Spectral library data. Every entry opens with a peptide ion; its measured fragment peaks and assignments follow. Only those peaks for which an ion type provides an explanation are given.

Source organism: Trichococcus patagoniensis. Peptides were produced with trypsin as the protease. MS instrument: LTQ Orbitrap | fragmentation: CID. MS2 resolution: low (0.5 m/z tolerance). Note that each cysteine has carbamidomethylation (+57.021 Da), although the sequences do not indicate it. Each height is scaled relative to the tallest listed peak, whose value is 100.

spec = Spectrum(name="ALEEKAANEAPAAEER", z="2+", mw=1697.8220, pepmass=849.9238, ions={
    304.10: (11, "y2"),
    442.91: (9, "b4"),
    571.24: (11, "b5"),
    624.34: (17, "b6-18"),
    628.90: (17, "y12^2"),
    642.33: (32, "b6"),
    672.39: (90, "y6"),
    673.41: (8, "y6 M+1"),
    684.21: (10, "y13-18^2"),
    693.38: (43, "y13^2"),
    713.30: (35, "b7"),
    743.30: (66, "y7"),
    748.92: (12, "y14-18^2"),
    757.78: (18, "y14^2"),
    827.37: (13, "b8"),
    841.03: (12, "prec-18^2"),
    872.29: (26, "y8"),
    938.29: (6, "b9-18"),
    956.16: (30, "b9"),
    986.42: (46, "y9"),
    1010.37: (19, "b10-17"),
    1027.42: (35, "b10"),
    1028.27: (10, "b10 M+1"),
    1057.39: (74, "y10"),
    1058.50: (10, "y10 M+1"),
    1128.36: (100, "y11"),
    1195.35: (8, "b12"),
    1256.45: (12, "y12"),
    1266.25: (7, "b13")
})
Reliability: high